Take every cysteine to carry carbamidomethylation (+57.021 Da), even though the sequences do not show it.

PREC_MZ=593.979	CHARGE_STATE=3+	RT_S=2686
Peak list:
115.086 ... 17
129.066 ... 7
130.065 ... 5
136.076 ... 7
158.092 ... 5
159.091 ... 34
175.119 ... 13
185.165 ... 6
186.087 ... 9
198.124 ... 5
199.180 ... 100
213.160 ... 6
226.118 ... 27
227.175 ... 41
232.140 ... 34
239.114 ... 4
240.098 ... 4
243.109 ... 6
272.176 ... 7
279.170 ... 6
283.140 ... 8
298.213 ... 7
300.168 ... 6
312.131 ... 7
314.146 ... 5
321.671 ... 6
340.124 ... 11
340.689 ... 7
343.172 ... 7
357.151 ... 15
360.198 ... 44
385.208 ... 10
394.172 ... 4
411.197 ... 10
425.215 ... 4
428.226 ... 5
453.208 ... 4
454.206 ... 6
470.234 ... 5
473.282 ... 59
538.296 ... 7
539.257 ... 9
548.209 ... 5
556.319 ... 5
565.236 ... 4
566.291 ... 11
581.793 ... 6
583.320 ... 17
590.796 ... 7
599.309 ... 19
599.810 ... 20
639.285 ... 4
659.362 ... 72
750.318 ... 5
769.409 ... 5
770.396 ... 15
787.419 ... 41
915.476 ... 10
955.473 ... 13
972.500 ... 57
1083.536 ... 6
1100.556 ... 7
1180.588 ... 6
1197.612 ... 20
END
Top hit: LLAGNNPQGQQWLQGR - tentative, 50%; or LIAGNNPQGQQWLQGR - tentative, 50%
I/L variants: identical fragment masses.
Peak identities for the first candidate: int. AG at 129.066, y_1-NH3 at 158.092, imm W at 159.091, y_1 at 175.119, int. QG at 186.087, int. PQ-CO at 198.124, a_2 at 199.180, int. PQ at 226.118, b_2 at 227.175, y_2 at 232.140, int. AGN at 243.109, int. WL-CO at 272.176, int. PQG at 283.140, b_3 at 298.213, int. WL at 300.168, int. QGQ at 314.146, y_5-NH3²⁺ at 321.671, y_3-NH3 at 343.172, int. AGNN at 357.151, y_3 at 360.198, int. PQGQ at 411.197, int. QWL at 428.226, int. NNPQ at 454.206, y_4 at 473.282, int. PQGQQ at 539.257, b_6-NH3 at 566.291, b_6 at 583.320, y_10-NH3²⁺ at 590.796, y_10²⁺ at 599.309, y_10²⁺+i at 599.810, y_5 at 659.362, y_6-NH3 at 770.396, y_6 at 787.419, y_7 at 915.476, y_8-NH3 at 955.473, y_8 at 972.500, y_9-NH3 at 1083.536, y_9 at 1100.556, y_10-NH3 at 1180.588, y_10 at 1197.612

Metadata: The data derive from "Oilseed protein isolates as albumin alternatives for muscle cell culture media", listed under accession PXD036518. Digested with trypsin. Peptides were fragmented with HCD and the spectra were recorded on Orbitrap Exploris 480.